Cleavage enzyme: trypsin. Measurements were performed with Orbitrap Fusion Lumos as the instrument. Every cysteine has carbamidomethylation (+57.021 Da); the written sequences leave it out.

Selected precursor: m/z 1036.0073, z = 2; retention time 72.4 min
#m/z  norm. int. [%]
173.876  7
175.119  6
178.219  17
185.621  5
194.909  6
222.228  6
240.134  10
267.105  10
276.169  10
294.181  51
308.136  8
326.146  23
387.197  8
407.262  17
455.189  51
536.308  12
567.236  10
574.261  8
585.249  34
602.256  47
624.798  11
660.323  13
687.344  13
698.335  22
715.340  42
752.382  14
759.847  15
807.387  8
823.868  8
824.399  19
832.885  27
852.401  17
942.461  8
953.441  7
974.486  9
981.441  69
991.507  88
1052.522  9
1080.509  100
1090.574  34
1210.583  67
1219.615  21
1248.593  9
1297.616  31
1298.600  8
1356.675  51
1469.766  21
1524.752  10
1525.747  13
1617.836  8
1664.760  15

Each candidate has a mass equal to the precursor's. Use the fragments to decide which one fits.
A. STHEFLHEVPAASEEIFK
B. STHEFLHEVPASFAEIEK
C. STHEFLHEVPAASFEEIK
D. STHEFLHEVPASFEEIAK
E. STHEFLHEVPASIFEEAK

(A)

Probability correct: 99%
Ions assigned: 1080.509 -> b9, 991.507 -> y9, 981.441 -> b8, 294.181 -> y2, 455.189 -> b4, 1356.675 -> y12, 602.256 -> b5, 715.340 -> b6, 1090.574 -> y10, 585.249 -> int PAASEE, 832.885 -> b15 2+, 326.146 -> b3, 1219.615 -> y11, 1469.766 -> y13, 824.399 -> a7, 407.262 -> y3, 852.401 -> b7, 1664.760 -> b15, 752.382 -> y6, 687.344 -> a6, 660.323 -> b12 2+, 536.308 -> y4, 624.798 -> b11 2+, 276.169 -> y2-H2O, 240.134 -> int PAA, 974.486 -> y9-NH3, 1248.593 -> b11, 823.868 -> b15-H2O 2+, 308.136 -> b3-H2O, 574.261 -> a5, 953.441 -> a8